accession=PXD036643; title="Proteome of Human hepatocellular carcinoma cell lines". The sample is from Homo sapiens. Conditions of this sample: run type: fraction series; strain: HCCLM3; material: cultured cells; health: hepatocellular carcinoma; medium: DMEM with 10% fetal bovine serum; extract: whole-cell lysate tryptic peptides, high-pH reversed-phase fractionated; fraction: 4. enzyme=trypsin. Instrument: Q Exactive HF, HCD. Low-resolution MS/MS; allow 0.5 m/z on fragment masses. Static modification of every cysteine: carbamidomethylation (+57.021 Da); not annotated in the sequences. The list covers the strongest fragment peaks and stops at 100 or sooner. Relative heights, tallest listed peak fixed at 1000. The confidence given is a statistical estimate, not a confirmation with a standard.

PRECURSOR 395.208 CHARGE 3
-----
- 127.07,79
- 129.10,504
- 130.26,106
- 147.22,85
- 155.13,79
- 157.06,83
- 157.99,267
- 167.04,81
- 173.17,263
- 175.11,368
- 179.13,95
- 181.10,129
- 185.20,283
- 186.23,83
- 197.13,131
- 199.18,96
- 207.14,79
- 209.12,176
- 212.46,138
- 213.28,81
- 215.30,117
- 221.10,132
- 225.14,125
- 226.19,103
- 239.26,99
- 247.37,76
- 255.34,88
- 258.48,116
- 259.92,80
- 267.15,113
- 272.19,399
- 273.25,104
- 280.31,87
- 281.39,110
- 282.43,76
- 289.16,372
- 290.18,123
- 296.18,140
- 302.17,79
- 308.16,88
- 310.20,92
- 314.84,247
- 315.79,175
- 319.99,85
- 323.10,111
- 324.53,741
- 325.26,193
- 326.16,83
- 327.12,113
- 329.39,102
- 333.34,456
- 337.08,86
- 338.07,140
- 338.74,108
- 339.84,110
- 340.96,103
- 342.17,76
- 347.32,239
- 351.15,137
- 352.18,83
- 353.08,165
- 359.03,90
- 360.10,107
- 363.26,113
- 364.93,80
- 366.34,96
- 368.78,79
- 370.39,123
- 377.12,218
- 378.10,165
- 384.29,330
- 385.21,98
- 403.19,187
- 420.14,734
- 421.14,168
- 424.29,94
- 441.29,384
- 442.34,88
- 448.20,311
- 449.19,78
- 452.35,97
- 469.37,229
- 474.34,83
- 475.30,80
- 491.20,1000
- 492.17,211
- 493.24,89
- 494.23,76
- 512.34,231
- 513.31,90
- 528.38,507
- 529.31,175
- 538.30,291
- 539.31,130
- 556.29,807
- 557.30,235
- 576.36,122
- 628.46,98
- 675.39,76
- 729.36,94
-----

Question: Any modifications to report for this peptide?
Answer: Yep: dimethylation on R2.

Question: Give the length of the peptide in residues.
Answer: A total of 11 residues.

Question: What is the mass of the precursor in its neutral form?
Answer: 1182.602 Da = 3 × (m/z − 1.00728).

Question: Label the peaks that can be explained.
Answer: 491.20 is y5 | 556.29 is b5 | 420.14 is y4 | 528.38 is y10++ | 289.16 is y3 | 175.11 is y1 | 448.20 is b8++ | 314.84 is y6++ | 347.32 is b6++ | 557.30 is b5 isotope | 492.17 is y5 isotope | 403.19 is y4-NH3 | 421.14 is y4 isotope | 296.18 is b2-NH3 | 157.06 is y1-H2O or b2++ | 675.39 is b6-H2O

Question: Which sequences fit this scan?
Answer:
  QR[+28.0313]GVSHAMGGR (85%)

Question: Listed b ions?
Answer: b5, b6 and b8.

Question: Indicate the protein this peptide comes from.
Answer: Nucleoprotein TPR (TPR, P12270), residues 2344 to 2354.

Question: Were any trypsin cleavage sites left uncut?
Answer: The peptide contains none.

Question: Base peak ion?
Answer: The peak at m/z 491.20 is the ion y5, which here means the last 5 residues (AMGGR), charge 1+.